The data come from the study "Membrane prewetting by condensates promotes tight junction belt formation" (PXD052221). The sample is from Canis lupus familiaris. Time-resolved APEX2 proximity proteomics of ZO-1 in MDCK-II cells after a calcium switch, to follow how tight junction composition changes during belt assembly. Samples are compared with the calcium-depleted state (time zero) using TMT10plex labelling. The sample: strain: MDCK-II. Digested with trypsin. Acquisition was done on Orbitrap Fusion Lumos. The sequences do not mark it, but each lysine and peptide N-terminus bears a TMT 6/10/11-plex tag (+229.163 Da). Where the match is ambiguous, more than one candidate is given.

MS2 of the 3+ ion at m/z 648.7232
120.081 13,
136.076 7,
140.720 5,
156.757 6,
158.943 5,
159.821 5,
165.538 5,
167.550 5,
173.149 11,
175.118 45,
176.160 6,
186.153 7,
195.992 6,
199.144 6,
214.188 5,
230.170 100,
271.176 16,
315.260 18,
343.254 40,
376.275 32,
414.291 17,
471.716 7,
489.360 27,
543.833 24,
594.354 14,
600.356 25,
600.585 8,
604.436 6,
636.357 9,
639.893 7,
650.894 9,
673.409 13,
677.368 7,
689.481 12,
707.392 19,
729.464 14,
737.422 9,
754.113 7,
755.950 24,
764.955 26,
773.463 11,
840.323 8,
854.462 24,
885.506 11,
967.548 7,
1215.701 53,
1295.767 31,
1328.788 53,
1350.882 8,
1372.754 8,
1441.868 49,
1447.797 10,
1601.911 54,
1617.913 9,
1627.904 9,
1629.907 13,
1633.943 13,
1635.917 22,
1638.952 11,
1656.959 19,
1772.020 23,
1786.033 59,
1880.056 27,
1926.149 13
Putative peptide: LAGEKEELLSQIR
Match confidence: 0.99
Molecular formula: C80[13C]8H152N20[15N]2O26
Theoretical neutral mass: 1943.1457 Da
Intensity explained: 51%
Taxon: Canis lupus
Stretches of unproven order: K5-E6
Peak assignments: 175.12 -> y1, 230.17 -> intact tag, 271.18 -> y2-NH3, 315.26 -> a1, 343.25 -> b1, 414.29 -> b2, 543.83 -> b6^2, 600.36 -> b4, 729.46 -> y6, 737.42 -> y10^2, 755.95 -> b10-H2O^2, 764.96 -> b10^2, 1215.70 -> b7, 1328.79 -> b8, 1441.87 -> b9, 1601.91 -> y12, 1638.95 -> b11-H2O, 1656.96 -> b11